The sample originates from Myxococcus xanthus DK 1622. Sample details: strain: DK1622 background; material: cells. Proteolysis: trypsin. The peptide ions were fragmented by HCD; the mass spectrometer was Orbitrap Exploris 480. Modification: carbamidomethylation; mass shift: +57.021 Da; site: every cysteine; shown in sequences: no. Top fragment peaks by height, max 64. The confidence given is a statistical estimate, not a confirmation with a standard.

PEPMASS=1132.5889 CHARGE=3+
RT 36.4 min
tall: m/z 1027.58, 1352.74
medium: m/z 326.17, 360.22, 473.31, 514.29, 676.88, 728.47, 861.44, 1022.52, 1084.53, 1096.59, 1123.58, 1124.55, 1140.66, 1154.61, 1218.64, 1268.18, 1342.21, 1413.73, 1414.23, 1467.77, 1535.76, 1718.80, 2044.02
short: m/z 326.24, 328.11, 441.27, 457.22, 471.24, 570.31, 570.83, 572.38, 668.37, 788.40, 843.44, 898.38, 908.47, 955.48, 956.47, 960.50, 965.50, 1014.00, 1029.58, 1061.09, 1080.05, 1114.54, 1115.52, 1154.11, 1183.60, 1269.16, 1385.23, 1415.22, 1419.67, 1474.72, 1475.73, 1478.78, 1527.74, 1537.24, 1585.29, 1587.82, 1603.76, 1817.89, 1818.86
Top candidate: LLVDEGSFVEDAKLANNLDPDLPSDGVVIGVGK
Confidence: 0.99
Mods: none
Molecular formula: C150H243N37O52
Precursor error: -1.7 ppm
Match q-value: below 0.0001
Protein: Carboxyl transferase domain protein (MXAN_3759, Q1D5Y2)
Location: 44-76
Organism: Myxococcus xanthus
Precursor neutral mass: 3394.745 Da
Order taken from the database: S7-F8, K13-A15, P20-D21, P23-D25, G26-V27, G30-K33
Ion assignments: internal LDP (326.17); b3 (326.24); internal DPD (328.11); y4 (360.22); b4 (441.27); y5 (473.31); y11++ (514.29); b5 (570.31); y12++ (570.83); y6 (572.38); y14-NH3++ (668.37); y14++ (676.88); y8 (728.47); b8 (861.44); b17++ (908.47); b9 (960.50); b19-NH3++ (1014.00); b19++ (1022.52); y11 (1027.58); y21++ (1061.09); y22++ (1096.59); y12 (1140.66); y23++ (1154.11); y23++ 13C (1154.61); y24++ (1218.64); y25++ (1268.18); y14 (1352.74); y27++ (1385.23); y28++ (1413.73); y28++ 13C (1414.23); y15 (1467.77); y30++ (1535.76); y31++ (1585.29); b15 (1587.82); b19 (2044.02)